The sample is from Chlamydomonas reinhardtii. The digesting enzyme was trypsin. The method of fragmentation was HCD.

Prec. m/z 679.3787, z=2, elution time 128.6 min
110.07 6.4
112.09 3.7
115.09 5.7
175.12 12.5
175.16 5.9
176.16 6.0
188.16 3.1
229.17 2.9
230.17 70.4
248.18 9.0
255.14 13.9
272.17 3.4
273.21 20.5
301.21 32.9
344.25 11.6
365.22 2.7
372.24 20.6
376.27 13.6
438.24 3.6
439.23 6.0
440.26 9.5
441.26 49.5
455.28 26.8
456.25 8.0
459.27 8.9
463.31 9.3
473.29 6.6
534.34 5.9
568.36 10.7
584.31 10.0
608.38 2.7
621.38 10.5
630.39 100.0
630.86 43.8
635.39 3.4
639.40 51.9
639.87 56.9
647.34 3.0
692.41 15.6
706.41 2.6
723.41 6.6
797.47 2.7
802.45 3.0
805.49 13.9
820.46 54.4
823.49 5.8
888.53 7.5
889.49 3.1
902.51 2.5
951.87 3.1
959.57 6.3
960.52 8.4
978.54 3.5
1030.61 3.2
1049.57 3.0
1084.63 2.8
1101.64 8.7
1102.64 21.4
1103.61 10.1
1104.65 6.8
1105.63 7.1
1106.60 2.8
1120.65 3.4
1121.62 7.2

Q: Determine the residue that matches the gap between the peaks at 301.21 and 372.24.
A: The step is 71.03; alanine (A) has residue mass 71.04 and matches it.

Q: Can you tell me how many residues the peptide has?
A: Residue count: 9.

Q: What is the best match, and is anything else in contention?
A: [TMT6plex]-AAT[Phospho]LGTASK[TMT6plex]
Match confidence: 99%

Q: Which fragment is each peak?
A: cleaved tag at 230.17, a(1) at 273.21, b(1) at 301.21, a(2) at 344.25, b(2) at 372.24, y(1) at 376.27, b(3)-98 at 455.28, y(2) at 463.31, y(3) at 534.34, b(4)-98 at 568.36, p-98^2 at 630.39, y(4) at 635.39, y(5) at 692.41, b(7)-98 at 797.47, y(6) at 805.49, y(7)-98 at 888.53, y(8)-98 at 959.57

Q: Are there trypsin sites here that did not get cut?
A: No missed cleavages.

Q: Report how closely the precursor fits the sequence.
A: A theoretical m/z of 679.3783 puts the error at +0.6 ppm.

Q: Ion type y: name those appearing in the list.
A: y1, y2, y3, y4, y5 and y6.